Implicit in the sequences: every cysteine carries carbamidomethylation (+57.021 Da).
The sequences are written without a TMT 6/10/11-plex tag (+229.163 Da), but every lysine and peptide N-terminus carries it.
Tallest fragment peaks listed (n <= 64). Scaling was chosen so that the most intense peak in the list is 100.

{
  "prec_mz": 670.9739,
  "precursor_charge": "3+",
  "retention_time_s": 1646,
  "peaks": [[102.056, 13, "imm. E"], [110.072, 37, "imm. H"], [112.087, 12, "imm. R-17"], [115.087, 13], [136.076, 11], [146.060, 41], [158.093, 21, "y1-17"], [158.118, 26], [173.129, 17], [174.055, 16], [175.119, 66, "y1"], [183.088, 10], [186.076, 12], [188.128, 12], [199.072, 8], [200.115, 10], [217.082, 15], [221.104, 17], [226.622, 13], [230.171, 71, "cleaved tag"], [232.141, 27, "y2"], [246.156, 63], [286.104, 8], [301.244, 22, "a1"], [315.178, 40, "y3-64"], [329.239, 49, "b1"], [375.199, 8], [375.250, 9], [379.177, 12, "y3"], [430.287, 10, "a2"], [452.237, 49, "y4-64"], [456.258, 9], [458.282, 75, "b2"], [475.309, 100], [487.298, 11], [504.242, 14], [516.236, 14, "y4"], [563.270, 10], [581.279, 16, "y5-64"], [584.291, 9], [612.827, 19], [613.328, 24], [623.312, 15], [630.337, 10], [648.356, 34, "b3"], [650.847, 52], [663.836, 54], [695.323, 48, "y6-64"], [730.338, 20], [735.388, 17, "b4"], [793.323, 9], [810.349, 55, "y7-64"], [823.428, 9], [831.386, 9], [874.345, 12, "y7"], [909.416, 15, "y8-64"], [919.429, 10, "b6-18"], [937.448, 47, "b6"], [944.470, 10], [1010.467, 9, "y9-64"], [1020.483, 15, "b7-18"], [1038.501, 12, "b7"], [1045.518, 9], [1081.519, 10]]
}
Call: VEW(+3.99)SSDTVDNEHM(+15.99)GR
Confidence in the match: fairly high
Alternatives: n/a
Modifications: oxidation to kynurenine on W3 and oxidation on M13 | Molecular formula: C79[13C]4H128N23[15N]O32S | Theoretical neutral mass: 2009.8952 Da | Mass error: +2.3 ppm | Explained intensity: 53% | Backbone bonds with an ion: 11 of 14 | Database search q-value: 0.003 | Species: Mus musculus | Observed mass: 2009.900 Da | Residues whose order the peaks leave open: S5-D6, D9-E11

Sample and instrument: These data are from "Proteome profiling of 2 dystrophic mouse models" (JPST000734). Sample origin: Mus musculus. Recorded for this sample: strain: C57BL/6 background; material: tibialis anterior muscle; health: mixed: healthy and Duchenne muscular dystrophy models; multiplexed genotypes: wild type, mdx, mdx52 (3 mice each); fraction: IEF fraction 32. Protein digestion was performed with trypsin. Acquisition details: instrument Q Exactive, fragmentation HCD.